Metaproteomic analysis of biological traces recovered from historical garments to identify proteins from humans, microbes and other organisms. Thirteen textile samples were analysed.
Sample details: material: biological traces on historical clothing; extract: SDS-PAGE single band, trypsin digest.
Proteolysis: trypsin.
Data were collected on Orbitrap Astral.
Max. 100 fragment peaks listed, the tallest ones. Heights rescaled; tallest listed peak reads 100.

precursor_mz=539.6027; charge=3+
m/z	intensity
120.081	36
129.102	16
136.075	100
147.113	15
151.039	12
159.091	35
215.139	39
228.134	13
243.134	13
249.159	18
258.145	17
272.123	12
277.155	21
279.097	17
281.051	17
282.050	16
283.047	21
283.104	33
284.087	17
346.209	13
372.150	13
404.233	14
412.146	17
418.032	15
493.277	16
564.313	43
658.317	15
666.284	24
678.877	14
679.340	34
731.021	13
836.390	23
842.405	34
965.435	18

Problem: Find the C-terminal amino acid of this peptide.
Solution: Lysine, symbol K.

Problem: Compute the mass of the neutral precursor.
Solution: (m/z − 1.00728) × 3 = 1615.786 Da.

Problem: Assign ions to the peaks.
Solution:
  147.113 y1 +K
  346.209 y3 +AQ
  493.277 y4 +F
  564.313 y5 +A
  679.340 y6 +D
  842.405 y7 +Y
  277.155 b2 +IY
  129.102 y1-H2O
  258.145 y2-NH3
  658.317 b6-H2O
  249.159 a2
  228.134 int. VQ
  272.123 int. DGV
  279.097 int. YD
  120.081 F immonium
  136.075 Y immonium

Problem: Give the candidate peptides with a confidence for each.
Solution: IYVQDGVYDAFAQK
Match probability: 99%

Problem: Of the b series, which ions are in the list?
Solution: b2.

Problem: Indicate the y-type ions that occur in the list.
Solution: y1, y3, y4, y5, y6 and y7.